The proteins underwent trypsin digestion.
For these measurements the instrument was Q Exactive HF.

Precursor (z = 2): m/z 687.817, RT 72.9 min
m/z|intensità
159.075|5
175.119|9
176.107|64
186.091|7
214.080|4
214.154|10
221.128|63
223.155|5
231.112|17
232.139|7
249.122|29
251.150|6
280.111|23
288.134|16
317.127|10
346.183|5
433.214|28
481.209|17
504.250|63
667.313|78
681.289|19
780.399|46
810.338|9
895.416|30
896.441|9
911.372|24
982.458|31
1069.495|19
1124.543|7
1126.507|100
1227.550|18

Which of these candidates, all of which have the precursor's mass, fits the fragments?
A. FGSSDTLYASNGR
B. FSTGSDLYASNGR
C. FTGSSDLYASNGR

Choose C, FTGSSDLYASNGR.

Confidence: confident
Fragment ions: 1126.507 = y11, 667.313 = y6, 221.128 = a2, 504.250 = y5, 780.399 = y7, 982.458 = y9, 895.416 = y8, 249.122 = b2, 433.214 = y4, 1069.495 = y10, 1227.550 = y12, 231.112 = b2-H2O, 288.134 = b3-H2O, 175.119 = y1, 232.139 = y2, 159.075 = int(TG), 346.183 = y3